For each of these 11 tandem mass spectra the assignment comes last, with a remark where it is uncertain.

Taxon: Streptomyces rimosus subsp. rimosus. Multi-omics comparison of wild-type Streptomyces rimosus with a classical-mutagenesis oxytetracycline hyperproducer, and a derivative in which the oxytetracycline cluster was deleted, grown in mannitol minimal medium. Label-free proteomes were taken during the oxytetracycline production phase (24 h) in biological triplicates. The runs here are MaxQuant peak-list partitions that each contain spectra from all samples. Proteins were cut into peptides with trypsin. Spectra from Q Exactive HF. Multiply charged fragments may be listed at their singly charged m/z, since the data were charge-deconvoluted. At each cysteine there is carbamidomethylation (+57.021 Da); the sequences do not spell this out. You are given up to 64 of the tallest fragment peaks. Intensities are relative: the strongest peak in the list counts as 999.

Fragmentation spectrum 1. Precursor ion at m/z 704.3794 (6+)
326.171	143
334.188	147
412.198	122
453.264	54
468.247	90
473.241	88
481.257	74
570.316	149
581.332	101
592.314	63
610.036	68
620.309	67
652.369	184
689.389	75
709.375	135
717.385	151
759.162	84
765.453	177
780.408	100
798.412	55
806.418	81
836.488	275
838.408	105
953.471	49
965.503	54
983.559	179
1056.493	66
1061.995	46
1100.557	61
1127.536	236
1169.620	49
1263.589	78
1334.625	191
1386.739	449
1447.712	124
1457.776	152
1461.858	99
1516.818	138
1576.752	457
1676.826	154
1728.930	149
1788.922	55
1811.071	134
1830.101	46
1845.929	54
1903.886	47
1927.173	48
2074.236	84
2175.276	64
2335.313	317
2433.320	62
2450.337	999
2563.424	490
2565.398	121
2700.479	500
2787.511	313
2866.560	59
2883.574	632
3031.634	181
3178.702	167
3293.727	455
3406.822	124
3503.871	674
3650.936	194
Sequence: VHPVHFPLDFFPSHIDCTFVPLRPGLVLTNPERPLR at M+1 (prob. 0.90)
Ions assigned:
1461.858 y13
610.036 y16^3
1927.173 y17
2074.236 y18
2175.276 y19
2335.313 y20
2450.337 y21
2563.424 y22
2700.479 y23
2787.511 y24
3031.634 y26
3178.702 y27
3293.727 y28
3406.822 y29
3503.871 y30
3650.936 y31
334.188 b3
570.316 b5
717.385 b6
1811.071 y16-NH3
2433.320 y21-NH3
2866.560 y25-H2O
689.389 a6
326.171 int PLD
473.241 int FPLD
481.257 int PVHF
620.309 int PLDFF

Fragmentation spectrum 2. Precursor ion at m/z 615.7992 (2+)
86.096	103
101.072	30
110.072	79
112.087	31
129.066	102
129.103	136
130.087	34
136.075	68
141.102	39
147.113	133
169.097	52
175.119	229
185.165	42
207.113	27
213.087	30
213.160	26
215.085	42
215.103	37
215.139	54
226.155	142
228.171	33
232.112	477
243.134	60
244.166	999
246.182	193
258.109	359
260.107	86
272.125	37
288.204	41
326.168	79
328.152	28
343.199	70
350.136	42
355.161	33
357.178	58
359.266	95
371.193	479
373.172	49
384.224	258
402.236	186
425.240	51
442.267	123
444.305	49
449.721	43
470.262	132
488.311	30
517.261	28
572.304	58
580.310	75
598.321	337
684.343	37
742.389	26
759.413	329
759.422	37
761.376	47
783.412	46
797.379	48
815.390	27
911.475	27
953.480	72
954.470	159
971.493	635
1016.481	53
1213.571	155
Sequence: not identified

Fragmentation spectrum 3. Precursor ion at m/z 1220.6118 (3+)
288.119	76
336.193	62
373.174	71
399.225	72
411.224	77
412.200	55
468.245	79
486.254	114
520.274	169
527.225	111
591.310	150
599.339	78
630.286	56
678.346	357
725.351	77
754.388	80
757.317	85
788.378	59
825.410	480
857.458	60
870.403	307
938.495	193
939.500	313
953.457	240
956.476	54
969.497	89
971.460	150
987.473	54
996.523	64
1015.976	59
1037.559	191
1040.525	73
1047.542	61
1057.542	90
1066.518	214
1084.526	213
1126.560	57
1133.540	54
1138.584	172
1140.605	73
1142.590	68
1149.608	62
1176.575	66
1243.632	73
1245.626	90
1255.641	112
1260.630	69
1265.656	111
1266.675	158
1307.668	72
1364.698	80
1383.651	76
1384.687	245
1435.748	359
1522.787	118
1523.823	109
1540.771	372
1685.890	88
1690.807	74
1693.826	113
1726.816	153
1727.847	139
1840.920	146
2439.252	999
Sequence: TLPWQDTEITIEDAATADYSGLDIVLFSAGGATSK at M+3 (prob. 0.90)
Ions assigned:
520.274 y6
591.310 y7
678.346 y8
825.410 y9
938.495 y10
1037.559 y11
1265.656 y13
1522.787 y16
1685.890 y17
971.460 b8
1084.526 b9
1066.518 b9-H2O
288.119 int TAD
373.174 int SGLD
399.225 int GLDI
412.200 int PWQ
527.225 int PWQD
757.317 int PWQDTE
939.500 y10 isotope

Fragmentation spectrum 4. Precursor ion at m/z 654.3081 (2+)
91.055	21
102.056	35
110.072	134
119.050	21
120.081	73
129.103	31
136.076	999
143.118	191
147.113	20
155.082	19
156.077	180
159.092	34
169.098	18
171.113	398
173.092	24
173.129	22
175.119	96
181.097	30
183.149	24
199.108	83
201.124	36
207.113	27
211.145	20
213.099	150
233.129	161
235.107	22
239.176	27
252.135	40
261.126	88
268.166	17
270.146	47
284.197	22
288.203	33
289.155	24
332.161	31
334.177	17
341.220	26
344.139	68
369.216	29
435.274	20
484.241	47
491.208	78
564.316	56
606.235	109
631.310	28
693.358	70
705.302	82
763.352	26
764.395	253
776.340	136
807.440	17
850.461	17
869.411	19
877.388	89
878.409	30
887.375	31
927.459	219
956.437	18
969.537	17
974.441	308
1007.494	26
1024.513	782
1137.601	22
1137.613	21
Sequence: GLYPTAVDFMGH (prob. 0.99)
Ions assigned:
156.077 y1
213.099 y2
344.139 y3
491.208 y4
606.235 y5
705.302 y6
776.340 y7
877.388 y8
974.441 y9
171.113 b2
334.177 b3
956.437 y9-H2O
143.118 a2
155.082 int TA-H2O
173.092 int TA
181.097 int PT-H2O
199.108 int PT
233.129 int YP-CO
252.135 int PTA-H2O
261.126 int YP
270.146 int PTA
369.216 int PTAV
484.241 int PTAVD
631.310 int PTAVDF
110.072 H immonium
120.081 F immonium
136.076 Y immonium

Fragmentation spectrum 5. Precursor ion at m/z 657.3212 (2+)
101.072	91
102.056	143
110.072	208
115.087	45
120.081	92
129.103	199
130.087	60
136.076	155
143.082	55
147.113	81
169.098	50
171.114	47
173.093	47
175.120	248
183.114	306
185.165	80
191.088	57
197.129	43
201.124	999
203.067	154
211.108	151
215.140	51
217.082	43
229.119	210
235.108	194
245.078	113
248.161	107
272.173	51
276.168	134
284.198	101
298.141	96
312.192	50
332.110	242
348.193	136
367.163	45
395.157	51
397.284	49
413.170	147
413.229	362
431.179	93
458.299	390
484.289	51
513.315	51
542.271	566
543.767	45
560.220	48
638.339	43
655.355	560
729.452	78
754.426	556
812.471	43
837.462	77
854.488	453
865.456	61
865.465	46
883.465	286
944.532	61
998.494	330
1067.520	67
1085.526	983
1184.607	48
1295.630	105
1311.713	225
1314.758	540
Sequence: EVSDEVLEHTR (prob. 0.99)
Ions assigned:
175.120 y1
276.168 y2
413.229 y3
542.271 y4
655.355 y5
754.426 y6
883.465 y7
998.494 y8
1085.526 y9
1184.607 y10
229.119 b2
431.179 b4
560.220 b5
865.456 y7-H2O
1067.520 y9-H2O
211.108 b2-H2O
298.141 b3-H2O
413.170 b4-H2O
102.056 a1
201.124 a2
203.067 int SD
217.082 int DE-CO
245.078 int DE
332.110 int SDE
110.072 H immonium

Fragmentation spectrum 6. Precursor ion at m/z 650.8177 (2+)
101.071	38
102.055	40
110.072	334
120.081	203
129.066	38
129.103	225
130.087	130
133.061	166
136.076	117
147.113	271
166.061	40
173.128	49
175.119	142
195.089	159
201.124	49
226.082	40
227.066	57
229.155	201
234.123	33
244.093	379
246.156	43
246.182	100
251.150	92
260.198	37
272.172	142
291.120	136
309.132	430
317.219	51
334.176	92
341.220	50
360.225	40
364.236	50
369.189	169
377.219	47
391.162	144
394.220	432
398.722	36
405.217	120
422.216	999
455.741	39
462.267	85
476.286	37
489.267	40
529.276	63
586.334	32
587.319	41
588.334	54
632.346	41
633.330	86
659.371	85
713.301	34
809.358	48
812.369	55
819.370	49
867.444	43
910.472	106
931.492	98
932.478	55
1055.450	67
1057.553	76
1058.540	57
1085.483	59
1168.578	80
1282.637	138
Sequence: N[+0.9840]QFGGHAVENVK (prob. 0.90) / NQ[+0.9840]FGGHAVENVK (prob. 0.10)
Localization is not certain.
Ions assigned for the first candidate:
147.113 y1
246.182 y2
360.225 y3
489.267 y4
588.334 y5
659.371 y6
398.722 y7^2
910.472 y9
455.741 y9^2
1057.553 y10
529.276 y10^2
244.093 b2
391.162 b3
713.301 b7
812.369 b8
1055.450 b10
129.103 y1-H2O
130.087 y1-NH3
229.155 y2-NH3
1168.578 y11-NH3
226.082 b2-H2O
227.066 b2-NH3
101.071 Q immonium
102.055 E immonium
110.072 H immonium
120.081 F immonium

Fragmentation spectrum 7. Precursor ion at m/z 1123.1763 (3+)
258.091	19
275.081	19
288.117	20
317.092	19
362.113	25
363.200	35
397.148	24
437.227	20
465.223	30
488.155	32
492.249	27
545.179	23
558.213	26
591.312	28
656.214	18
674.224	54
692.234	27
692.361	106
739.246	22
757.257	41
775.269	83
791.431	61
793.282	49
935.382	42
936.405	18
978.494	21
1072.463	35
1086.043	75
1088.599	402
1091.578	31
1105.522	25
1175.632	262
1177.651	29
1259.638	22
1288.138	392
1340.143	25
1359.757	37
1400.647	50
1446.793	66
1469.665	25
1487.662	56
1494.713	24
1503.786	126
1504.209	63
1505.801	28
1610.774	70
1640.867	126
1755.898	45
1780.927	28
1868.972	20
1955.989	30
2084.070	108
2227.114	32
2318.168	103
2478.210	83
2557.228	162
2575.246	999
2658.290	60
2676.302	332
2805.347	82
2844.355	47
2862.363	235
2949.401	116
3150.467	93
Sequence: GCGSGSGETPCFSGASIDHGSALSPSLVTVETSR (prob. 0.99)
Ions assigned:
363.200 y3
492.249 y4
591.312 y5
692.361 y6
791.431 y7
1088.599 y10
1175.632 y11
1359.757 y13
1446.793 y14
1503.786 y15
1640.867 y16
1755.898 y17
1868.972 y18
1955.989 y19
978.494 y19^2
2084.070 y21
1086.043 y22^2
2318.168 y23
2478.210 y24
2575.246 y25
1288.138 y25^2
2676.302 y26
2805.347 y27
2862.363 y28
2949.401 y29
3150.467 y32
275.081 b3
362.113 b4
692.234 b8
793.282 b9
2557.228 y25-H2O
2658.290 y26-H2O
2844.355 y28-H2O
1494.713 y30-H2O^2
488.155 b6-H2O
545.179 b7-H2O
674.224 b8-H2O
775.269 b9-H2O
258.091 int PC
397.148 int DHGS

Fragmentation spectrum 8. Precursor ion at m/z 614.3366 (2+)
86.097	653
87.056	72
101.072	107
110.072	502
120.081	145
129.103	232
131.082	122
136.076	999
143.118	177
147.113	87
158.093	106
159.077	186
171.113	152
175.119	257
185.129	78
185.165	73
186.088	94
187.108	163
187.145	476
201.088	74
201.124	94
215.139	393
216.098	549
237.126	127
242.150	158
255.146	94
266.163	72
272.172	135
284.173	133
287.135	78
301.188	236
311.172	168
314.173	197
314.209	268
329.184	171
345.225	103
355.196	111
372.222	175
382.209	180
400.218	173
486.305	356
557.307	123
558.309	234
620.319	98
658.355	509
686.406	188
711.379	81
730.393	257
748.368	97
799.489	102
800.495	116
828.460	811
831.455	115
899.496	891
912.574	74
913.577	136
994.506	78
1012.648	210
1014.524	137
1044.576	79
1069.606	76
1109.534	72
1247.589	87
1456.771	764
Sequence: SAGLAVAGDITPR (prob. 0.99)
Ions assigned:
175.119 y1
272.172 y2
486.305 y4
658.355 y6
828.460 y8
899.496 y9
1069.606 y11
159.077 b2
216.098 b3
329.184 b4
400.218 b5
158.093 y1-NH3
255.146 y2-NH3
711.379 y7-H2O
311.172 b4-H2O
382.209 b5-H2O
131.082 a2
301.188 a4
372.222 a5
242.150 int AGL
86.097 L/I immonium

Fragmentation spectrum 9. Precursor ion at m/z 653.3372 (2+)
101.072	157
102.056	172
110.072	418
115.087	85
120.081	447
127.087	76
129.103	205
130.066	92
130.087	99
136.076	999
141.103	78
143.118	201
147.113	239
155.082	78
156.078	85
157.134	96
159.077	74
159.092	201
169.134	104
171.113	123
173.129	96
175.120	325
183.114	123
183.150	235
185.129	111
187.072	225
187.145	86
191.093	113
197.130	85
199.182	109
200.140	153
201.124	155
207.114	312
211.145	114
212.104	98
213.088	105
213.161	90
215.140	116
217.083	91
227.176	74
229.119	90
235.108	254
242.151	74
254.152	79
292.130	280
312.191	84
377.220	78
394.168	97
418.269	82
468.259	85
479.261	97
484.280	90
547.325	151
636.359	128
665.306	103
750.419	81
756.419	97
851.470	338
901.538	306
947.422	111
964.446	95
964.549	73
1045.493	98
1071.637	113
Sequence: DEPITFTDLVR (prob. 0.75) / another sequence or form (prob. 0.25)
Ions assigned:
175.120 y1
750.419 y6
851.470 y7
964.549 y8
484.280 y4-H2O
217.083 a2
102.056 E immonium
120.081 F immonium

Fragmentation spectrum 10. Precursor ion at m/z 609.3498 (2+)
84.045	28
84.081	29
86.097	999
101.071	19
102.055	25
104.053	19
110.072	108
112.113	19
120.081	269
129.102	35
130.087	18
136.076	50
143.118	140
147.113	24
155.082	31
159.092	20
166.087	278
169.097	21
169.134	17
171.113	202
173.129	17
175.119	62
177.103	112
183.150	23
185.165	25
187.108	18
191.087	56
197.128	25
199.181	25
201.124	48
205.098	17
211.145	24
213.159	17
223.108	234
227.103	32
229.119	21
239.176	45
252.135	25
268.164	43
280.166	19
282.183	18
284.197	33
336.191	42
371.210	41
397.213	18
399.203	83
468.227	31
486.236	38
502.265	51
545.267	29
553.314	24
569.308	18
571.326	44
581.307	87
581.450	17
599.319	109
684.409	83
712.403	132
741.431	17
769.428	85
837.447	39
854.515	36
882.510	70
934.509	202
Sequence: GLLPPGFSLIGF (prob. 0.99)
Ions assigned:
166.087 y1
223.108 y2
336.191 y3
837.447 y8
934.509 y9
171.113 b2
284.197 b3
769.428 b8
882.510 b9
205.098 y2-H2O
143.118 a2
741.431 a8
854.515 a9
155.082 int PG
173.129 int SL-CO
183.150 int LP-CO
201.124 int SL
211.145 int LP
252.135 int PPG
399.203 int PPGF
486.236 int PPGFS
502.265 int PGFSL
599.319 int PPGFSL
86.097 L/I immonium
120.081 F immonium

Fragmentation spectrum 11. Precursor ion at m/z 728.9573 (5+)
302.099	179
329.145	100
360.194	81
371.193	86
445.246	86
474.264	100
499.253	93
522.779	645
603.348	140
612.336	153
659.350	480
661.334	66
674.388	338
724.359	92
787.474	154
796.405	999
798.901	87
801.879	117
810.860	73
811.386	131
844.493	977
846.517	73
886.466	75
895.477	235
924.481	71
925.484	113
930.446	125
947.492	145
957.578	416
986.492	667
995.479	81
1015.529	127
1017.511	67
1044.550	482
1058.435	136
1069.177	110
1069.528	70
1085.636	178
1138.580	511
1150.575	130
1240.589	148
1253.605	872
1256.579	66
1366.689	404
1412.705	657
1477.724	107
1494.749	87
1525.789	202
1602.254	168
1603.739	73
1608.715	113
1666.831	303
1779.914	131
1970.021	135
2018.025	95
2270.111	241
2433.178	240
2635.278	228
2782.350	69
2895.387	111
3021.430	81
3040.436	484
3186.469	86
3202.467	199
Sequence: AAVPVYGSGGFTTYHDTHLATQLN[+0.9840]GWVHGQGIER (prob. 0.99)
Ions assigned:
474.264 y4
659.350 y6
796.405 y7
895.477 y8
1138.580 y10
1253.605 y11
1366.689 y12
1494.749 y13
1666.831 y15
1779.914 y16
2018.025 y18
2270.111 y20
2433.178 y21
2635.278 y23
2782.350 y24
3040.436 y28
1602.254 y29^2
1477.724 y13-NH3
3186.469 y29-NH3
3021.430 b29-H2O
360.194 int PVY